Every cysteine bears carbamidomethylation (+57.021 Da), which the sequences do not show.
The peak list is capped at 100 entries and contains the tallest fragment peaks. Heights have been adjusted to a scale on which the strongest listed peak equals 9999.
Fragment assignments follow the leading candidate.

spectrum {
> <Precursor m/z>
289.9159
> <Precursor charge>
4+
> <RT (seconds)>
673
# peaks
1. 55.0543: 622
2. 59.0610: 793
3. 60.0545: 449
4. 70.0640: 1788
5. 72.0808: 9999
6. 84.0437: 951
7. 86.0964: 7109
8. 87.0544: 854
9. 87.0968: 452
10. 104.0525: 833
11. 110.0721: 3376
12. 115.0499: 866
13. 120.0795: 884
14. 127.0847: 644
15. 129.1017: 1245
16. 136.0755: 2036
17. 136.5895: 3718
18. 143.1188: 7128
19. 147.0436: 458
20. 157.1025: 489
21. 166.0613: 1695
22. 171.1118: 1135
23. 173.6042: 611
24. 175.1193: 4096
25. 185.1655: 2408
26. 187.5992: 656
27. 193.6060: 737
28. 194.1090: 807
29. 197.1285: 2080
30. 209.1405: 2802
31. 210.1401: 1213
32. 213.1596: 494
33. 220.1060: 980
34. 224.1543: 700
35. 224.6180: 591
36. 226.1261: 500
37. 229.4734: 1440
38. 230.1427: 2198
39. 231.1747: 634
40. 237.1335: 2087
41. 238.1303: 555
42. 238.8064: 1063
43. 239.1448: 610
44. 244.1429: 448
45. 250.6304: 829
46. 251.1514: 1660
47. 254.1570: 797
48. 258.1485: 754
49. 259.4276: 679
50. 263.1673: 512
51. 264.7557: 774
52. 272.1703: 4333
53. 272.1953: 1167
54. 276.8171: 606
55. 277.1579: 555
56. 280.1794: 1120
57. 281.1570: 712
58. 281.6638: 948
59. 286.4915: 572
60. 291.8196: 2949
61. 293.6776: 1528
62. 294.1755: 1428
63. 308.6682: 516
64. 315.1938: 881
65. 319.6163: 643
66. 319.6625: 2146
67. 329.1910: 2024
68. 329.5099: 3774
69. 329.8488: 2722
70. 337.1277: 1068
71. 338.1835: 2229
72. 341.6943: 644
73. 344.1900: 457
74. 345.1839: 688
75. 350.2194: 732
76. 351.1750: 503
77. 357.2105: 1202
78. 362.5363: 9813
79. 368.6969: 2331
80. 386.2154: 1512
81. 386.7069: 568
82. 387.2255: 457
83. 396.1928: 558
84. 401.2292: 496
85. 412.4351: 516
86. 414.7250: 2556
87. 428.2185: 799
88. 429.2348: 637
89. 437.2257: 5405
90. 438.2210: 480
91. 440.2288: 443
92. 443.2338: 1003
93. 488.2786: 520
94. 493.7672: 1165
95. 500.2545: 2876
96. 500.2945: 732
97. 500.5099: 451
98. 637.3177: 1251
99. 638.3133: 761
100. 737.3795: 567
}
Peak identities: 175.1193 -> y1 | 272.1703 -> y2 | 136.5895 -> y2(2+) | 329.1910 -> y3 | 386.2154 -> y4 | 443.2338 -> y5 | 500.2545 -> y6 | 250.6304 -> y6(2+) | 637.3177 -> y7 | 368.6969 -> y8(2+) | 437.2257 -> y9(2+) | 291.8196 -> y9(3+) | 493.7672 -> y10(2+) | 329.5099 -> y10(3+) | 362.5363 -> y11(3+) | 171.1118 -> b2 | 238.8064 -> b7(3+) | 414.7250 -> b9(2+) | 276.8171 -> b9(3+) | 143.1188 -> a2 | 87.0544 -> int GG-CO | 115.0499 -> int GG | 185.1655 -> int VL-CO | 209.1405 -> int HV-CO | 213.1596 -> int VL | 237.1335 -> int HV | 251.1514 -> int LH | 350.2194 -> int VLH | 351.1750 -> int VHGG | 70.0640 -> P immonium | 72.0808 -> V immonium | 86.0964 -> L/I immonium | 110.0721 -> H immonium
Ranked matches:
1. AVLHVHGGGGPR (fairly confident)
Mods: none
Elemental formula: C50H81N19O13
Theoretical neutral mass: 1155.6261 Da
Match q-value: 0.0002
Species: Homo sapiens
Measured neutral mass: 1155.634 Da
Order taken from the database: none

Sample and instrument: Derived from Homo sapiens. Sample details: material: kidney explant tissue (formalin-fixed paraffin-embedded); clinical group: diabetic kidney disease. The enzyme used for digestion was trypsin. Acquired on 6550 iFunnel Q-TOF LC/MS with CID.